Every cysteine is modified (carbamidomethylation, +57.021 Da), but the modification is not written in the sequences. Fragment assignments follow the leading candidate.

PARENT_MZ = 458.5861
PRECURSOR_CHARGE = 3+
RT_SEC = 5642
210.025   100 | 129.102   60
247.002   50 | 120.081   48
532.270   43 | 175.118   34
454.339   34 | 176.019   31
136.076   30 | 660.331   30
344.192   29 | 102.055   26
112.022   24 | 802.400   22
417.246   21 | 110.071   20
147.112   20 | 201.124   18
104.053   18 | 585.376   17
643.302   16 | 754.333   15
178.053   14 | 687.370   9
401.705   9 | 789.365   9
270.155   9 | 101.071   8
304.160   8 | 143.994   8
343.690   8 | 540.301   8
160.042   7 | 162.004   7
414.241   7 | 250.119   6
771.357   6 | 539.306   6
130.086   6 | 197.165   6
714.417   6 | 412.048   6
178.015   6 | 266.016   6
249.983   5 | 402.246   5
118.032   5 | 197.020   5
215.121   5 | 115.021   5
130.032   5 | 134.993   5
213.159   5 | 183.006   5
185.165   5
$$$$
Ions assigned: {"175.118": "y1+ +R", "304.160": "y2+ +E", "417.246": "y3+ +L", "532.270": "y4+ +D", "660.331": "y5+ +Q", "789.365": "y6+ +E", "454.339": "b4+", "585.376": "b5+ +M", "714.417": "b6+ +E", "643.302": "y5-NH3+", "771.357": "y6-H2O+", "687.370": "p++", "101.071": "imm. Q", "102.055": "imm. E", "104.053": "imm. M"}
Best match: KLVLMEQDLER - 0.99
Molecular formula: C59H104N16O19S; Calculated mass: 1372.7384 Da; Precursor mass error: -1.4 ppm; Intensity explained: 31%; Cleavages seen: 7 of 10; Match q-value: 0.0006; Precursor neutral mass: 1372.736 Da; Order taken from the database: K1-L4

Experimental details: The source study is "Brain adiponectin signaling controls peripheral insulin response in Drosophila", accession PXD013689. The sample under study is from Drosophila melanogaster. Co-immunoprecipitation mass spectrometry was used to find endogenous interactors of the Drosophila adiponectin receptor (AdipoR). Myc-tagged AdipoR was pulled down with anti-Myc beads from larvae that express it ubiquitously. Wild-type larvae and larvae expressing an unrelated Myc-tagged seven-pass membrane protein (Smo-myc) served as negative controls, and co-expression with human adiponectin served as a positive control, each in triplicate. Anti-Myc µMACS immunoprecipitation from whole larval lysate, SDS elution, trypsin digestion, nanoLC-MS/MS on EASY-nLC 1000 with Q Exactive Plus; Mascot/Proline identification, spectral-count quantification with an edgeR negative-binomial test. Conditions of this sample: material: whole larvae lysate; extract: anti-Myc immunoprecipitation. Enzymatic digestion was performed using trypsin.